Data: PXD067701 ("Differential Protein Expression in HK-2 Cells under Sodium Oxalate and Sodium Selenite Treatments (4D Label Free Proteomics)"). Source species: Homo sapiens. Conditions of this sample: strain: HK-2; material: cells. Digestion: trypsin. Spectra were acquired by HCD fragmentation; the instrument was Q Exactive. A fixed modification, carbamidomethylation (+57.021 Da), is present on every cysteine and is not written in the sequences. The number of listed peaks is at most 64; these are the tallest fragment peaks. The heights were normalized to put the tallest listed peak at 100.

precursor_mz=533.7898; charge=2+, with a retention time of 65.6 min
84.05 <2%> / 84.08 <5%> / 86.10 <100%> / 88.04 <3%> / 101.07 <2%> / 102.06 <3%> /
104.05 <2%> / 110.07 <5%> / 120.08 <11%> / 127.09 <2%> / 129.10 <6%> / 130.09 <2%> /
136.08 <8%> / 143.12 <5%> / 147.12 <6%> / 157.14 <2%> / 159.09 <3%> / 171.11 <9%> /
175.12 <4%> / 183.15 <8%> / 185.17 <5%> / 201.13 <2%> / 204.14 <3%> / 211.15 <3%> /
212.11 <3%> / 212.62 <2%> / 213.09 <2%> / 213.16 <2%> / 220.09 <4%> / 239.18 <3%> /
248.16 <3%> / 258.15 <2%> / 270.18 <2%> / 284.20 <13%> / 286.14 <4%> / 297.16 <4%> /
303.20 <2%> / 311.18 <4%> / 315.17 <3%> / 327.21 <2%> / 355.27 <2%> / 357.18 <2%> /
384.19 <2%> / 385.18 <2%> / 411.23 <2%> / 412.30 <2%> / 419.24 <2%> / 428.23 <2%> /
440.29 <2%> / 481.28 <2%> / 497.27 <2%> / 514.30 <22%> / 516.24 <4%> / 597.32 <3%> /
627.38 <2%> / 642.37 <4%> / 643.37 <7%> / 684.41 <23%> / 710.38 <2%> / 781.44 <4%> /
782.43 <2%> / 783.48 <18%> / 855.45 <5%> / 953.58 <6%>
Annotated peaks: y1 at 147.12; y2 at 248.16; y3 at 411.23; y4 at 597.32; y5 at 710.38; y6 at 781.44; b3 at 286.14; b4 at 357.18; y1-H2O at 129.10; y1-NH3 at 130.09; a1 at 88.04; a3 at 258.15; immonium K-NH3 at 84.08; immonium L/I at 86.10; immonium Y at 136.08; immonium W at 159.09
Possible identities:
1) DGLAIWYTK [tentative]
Neutral mass: 1065.565 Da